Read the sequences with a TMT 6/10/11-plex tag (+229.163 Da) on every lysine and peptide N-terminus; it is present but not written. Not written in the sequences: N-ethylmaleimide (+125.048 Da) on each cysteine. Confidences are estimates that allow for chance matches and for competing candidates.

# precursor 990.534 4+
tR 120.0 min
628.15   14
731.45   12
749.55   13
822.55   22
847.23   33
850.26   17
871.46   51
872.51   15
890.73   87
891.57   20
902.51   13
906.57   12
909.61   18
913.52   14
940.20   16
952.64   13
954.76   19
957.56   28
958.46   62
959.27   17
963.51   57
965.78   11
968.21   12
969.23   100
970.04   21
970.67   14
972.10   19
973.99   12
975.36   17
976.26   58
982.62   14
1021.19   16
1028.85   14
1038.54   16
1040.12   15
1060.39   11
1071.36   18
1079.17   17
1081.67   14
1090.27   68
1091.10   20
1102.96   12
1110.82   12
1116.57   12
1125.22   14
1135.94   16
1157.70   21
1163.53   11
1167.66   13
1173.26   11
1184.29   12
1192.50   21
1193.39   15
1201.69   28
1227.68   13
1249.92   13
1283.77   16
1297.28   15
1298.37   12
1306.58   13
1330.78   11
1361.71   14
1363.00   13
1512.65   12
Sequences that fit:
  VAAELQ[+0.9840]AGTCYINNYNVSPVELPFGGYKK (0.40)
  VAAELQAGTCYINNYNVSPVELPFGGYKK selected as M+1 (0.10)
  VAAELQAGTCYINN[+0.9840]YNVSPVELPFGGYKK (0.10)
  VAAELQAGTCYIN[+0.9840]NYNVSPVELPFGGYKK (0.10)
Measured neutral mass: 3958.107 Da
Ion assignments, assuming the first: {"847.23": "y11(2+)", "890.73": "y12(2+)", "902.51": "b14(2+)", "913.52": "b7", "963.51": "y20(3+)", "1071.36": "b9", "1090.27": "b17(2+)", "1157.70": "y6 or y26-H2O(3+)", "1192.50": "y17(2+)", "1330.78": "y19(2+)"}

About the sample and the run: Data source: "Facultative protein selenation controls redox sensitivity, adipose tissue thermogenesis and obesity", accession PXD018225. Taxon: Mus musculus. Proteolytic enzyme: trypsin. Acquisition details: instrument LTQ Orbitrap Velos, fragmentation CID. Fragment m/z values are accurate only to about 0.5.